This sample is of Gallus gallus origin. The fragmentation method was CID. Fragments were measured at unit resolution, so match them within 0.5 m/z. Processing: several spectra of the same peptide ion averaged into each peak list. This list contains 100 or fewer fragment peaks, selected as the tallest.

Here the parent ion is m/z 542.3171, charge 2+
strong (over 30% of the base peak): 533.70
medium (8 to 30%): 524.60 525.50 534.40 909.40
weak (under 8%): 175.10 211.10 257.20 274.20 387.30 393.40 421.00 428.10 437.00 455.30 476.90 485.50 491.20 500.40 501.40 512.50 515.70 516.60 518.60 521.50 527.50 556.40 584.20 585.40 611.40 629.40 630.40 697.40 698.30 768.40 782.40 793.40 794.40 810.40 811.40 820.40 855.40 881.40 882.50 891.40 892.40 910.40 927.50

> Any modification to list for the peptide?
No, none to report.

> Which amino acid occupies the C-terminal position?
R (arginine).

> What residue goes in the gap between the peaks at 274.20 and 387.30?
Gap: 113.10 | Match: leucine or isoleucine (L/I) | Residue mass: 113.08

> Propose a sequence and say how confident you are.
NPSRELIVR
Reliability: secure, 99%
Not ruled out: none

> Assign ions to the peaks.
{"175.10": "y1", "274.20": "y2", "387.30": "y3", "500.40": "y4", "629.40": "y5", "437.00": "y7^2", "485.50": "y8^2", "455.30": "b4", "584.20": "b5", "697.40": "b6", "810.40": "b7", "909.40": "b8", "892.40": "b8-NH3", "533.70": "prec-H2O^2", "501.40": "y4 isotope", "630.40": "y5 isotope", "698.30": "b6 isotope", "811.40": "b7 isotope", "910.40": "b8 isotope"}

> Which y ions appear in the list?
y1, y2, y3, y4, y5, y7 and y8.

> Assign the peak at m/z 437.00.
Peak at m/z 437.00, assigned y7^2: the last 7 residues (SRELIVR), charge 2+.

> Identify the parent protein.
Vitellogenin-1 (VTG1, P87498), residues 1568 to 1576.

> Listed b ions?
b4, b5, b6, b7 and b8.